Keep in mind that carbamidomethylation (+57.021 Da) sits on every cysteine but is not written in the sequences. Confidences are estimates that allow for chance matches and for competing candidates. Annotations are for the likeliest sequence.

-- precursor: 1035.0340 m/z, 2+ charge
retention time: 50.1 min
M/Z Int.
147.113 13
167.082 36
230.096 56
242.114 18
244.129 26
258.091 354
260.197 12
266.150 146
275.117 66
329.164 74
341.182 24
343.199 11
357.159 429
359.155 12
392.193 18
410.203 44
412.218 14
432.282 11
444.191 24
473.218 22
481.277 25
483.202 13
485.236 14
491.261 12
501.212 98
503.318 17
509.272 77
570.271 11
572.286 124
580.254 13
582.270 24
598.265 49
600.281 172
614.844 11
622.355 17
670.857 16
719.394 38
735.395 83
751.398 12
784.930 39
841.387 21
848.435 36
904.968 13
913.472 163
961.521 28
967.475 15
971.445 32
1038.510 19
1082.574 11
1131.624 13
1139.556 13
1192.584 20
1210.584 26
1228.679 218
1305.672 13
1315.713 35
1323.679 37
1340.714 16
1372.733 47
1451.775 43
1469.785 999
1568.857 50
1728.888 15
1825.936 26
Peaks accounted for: y15 at 1469.785, int. VPC at 357.159, int. PC at 258.091, y12 at 1228.679, b6 at 600.281, y18^2+ at 913.472, a6 at 572.286, b5 at 501.212, y15^2+ at 735.395, int. PGSPGL at 509.272, int. PC-28 at 230.096, y16 at 1568.857, int. PCVPGS at 598.265, y14 at 1372.733, y15-18 at 1451.775, y16^2+ at 784.930, y7 at 719.394, y8 at 848.435, y13 at 1315.713, y9 at 961.521, y18 at 1825.936, b3 at 244.129, b4 at 341.182, b6-18 at 582.270, a5 at 473.218, b9 at 841.387, int. PGS at 242.114, y5 at 503.318, y17 at 1728.888, y11 at 1131.624, y1 at 147.113, b5-18 at 483.202, y2 at 260.197, y12^2+ at 614.844, y4 at 432.282
ID: SGVPCVPGSPGLIESEATALK
Reliability: near certain
Modifications: only the fixed ones; Calculated monoisotopic mass: 2068.0511 Da; Precursor mass error: +1.2 ppm; Bond coverage: 15 of 20; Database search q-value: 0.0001; Order not shown by the fragments: S1-V3, G11-L12, S15-E16, T18-A19

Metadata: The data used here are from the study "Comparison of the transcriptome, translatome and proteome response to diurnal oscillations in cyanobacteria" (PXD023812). The sample analysed here came from Synechocystis sp. PCC 6803 substr. GT-I. Experimental condition: strain: PCC 6803 substrain GT-I; material: cells; medium: BG-11; setting: turbidostat photobioreactor, artificial day-night light regime, 7% CO2. The digesting enzyme was trypsin. Fragmentation: HCD; instrument: Q Exactive HF.